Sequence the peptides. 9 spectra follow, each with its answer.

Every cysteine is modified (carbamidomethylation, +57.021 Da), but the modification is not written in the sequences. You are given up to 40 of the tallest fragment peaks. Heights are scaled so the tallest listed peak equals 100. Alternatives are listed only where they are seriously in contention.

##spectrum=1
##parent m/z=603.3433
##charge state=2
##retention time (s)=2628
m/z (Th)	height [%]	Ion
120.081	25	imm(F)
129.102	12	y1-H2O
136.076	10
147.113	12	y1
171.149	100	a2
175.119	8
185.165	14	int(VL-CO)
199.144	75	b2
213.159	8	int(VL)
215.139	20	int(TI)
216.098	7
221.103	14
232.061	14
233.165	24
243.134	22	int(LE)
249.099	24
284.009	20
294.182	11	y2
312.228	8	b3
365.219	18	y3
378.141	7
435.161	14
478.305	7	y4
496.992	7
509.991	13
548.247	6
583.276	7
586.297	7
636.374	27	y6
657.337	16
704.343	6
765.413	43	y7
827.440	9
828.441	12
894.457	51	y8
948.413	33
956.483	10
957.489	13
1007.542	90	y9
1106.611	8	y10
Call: VVLEEGTIAFK (confidence 99%)
Theoretical neutral mass: 1204.6703 Da | Source protein: Platelet glycoprotein 4 (CD36, P16671)

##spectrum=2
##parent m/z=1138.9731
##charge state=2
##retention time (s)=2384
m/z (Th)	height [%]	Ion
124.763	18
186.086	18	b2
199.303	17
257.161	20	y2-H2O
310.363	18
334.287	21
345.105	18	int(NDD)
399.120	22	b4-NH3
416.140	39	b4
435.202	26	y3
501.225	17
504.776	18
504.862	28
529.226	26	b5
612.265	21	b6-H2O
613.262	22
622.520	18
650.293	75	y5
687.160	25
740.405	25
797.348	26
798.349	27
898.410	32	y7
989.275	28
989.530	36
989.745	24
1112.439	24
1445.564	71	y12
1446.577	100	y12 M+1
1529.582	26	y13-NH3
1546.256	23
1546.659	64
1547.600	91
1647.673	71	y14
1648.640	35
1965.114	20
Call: ANDDLTTTGTDNCTFNTCQK (confidence 90%)
Theoretical neutral mass: 2275.9321 Da | Source protein: Dihydropyrimidinase (DPYS, Q14117)

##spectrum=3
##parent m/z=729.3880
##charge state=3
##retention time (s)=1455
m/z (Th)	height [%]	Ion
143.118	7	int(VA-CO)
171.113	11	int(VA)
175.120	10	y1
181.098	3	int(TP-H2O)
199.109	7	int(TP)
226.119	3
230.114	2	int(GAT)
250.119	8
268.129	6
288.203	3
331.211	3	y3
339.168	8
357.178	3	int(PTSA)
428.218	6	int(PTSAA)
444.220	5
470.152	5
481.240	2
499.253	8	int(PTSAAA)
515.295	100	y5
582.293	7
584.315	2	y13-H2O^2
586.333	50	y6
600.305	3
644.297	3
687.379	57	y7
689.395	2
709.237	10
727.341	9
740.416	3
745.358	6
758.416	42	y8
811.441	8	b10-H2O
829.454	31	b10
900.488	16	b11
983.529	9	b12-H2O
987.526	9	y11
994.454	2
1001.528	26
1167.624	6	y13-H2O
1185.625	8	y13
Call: KKVAGGGSSGATPTSAAATAPSGVR (confidence 90%)
Theoretical neutral mass: 2185.1451 Da | Source protein: Tubulinyl-Tyr carboxypeptidase 1 (VASH1, Q7L8A9)

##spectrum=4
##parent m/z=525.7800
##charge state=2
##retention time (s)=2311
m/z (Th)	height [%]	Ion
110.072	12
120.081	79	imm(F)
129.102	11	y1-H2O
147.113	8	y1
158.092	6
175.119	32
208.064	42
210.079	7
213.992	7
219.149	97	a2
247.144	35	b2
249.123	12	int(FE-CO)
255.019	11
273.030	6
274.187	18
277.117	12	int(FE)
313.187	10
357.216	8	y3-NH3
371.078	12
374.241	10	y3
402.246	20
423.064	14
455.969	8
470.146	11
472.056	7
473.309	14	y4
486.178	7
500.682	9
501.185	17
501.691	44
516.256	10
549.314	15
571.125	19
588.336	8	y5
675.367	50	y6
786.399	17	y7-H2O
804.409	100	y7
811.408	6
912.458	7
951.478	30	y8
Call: VFESDVNLK (confidence 90%)
Theoretical neutral mass: 1049.5393 Da | Source protein: Platelet glycoprotein 4 (CD36, P16671)

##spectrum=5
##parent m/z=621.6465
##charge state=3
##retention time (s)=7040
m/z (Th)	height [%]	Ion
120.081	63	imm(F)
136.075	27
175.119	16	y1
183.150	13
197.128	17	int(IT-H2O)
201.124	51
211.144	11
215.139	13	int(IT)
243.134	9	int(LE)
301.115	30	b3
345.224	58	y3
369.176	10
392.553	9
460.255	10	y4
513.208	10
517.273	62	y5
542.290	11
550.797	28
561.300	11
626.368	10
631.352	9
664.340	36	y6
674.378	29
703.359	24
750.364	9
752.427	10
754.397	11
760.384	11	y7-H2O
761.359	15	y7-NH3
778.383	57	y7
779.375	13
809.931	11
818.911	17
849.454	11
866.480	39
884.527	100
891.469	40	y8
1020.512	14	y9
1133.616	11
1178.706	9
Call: ANDITSQLEINFGDLGR (confidence 99%)
Theoretical neutral mass: 1861.9170 Da | Source protein: SERPINE1 mRNA-binding protein 1 (SERBP1, Q8NC51)

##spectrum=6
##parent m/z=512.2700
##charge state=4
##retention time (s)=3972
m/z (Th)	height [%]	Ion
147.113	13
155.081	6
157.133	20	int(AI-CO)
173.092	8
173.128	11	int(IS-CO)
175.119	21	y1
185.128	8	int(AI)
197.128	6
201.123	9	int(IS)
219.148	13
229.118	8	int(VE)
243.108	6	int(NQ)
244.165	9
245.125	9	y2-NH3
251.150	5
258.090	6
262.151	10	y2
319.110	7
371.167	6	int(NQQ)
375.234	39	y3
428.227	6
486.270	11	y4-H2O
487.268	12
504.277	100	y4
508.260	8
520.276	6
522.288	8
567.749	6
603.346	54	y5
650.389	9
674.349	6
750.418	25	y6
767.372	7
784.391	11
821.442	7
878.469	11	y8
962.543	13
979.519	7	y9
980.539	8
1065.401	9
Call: (ac)-ENVKAINQQTGAFVEISR (confidence 99%)
Theoretical neutral mass: 2045.0542 Da | Source protein: Far upstream element-binding protein 2 (KHSRP, Q92945)

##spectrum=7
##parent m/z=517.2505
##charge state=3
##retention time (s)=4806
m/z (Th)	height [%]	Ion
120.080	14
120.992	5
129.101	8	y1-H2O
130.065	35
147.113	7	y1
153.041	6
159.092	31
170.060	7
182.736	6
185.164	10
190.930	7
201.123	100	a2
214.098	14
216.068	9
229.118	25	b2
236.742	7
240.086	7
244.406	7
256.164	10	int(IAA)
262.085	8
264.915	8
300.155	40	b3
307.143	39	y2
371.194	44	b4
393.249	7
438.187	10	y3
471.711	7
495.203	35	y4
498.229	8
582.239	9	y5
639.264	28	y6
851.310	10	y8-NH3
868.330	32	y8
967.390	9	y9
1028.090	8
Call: DIAALVVDNGSGMCK (confidence 99%)
Theoretical neutral mass: 1548.7276 Da | Source protein: Actin, cytoplasmic 1 (ACTB, P60709)

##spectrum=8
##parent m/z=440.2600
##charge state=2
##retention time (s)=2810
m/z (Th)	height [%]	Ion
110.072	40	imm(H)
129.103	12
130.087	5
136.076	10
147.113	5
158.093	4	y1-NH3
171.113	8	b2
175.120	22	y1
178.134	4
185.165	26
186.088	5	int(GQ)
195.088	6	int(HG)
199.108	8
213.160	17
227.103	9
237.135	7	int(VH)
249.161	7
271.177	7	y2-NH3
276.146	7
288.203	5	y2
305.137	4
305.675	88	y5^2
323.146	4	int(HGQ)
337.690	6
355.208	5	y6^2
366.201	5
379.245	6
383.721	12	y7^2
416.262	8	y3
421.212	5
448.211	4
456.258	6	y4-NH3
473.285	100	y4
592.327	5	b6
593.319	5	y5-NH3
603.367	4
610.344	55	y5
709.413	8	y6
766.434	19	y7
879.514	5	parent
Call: LGVHGQLR (confidence 99%)
Theoretical neutral mass: 878.5086 Da | Source protein: Adenylyltransferase and sulfurtransferase MOCS3 (MOCS3, O95396)

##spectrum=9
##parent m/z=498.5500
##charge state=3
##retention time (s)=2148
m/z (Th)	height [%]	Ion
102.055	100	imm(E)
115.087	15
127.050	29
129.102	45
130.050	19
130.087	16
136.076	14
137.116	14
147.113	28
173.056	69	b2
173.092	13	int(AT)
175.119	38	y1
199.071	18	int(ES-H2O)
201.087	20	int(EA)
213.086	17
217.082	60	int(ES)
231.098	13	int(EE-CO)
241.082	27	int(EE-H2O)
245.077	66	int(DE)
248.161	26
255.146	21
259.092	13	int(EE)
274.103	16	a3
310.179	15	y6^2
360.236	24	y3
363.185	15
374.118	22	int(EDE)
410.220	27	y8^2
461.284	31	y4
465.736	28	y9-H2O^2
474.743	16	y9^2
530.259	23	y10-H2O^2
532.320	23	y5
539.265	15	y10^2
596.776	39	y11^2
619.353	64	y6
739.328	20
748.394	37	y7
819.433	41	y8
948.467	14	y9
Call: GDEDEEAESATGKR (confidence 99%)
Theoretical neutral mass: 1492.6278 Da | Source protein: Prothymosin alpha (PTMA, P06454)

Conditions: Organism(s): Homo sapiens. Spectra were acquired by HCD fragmentation.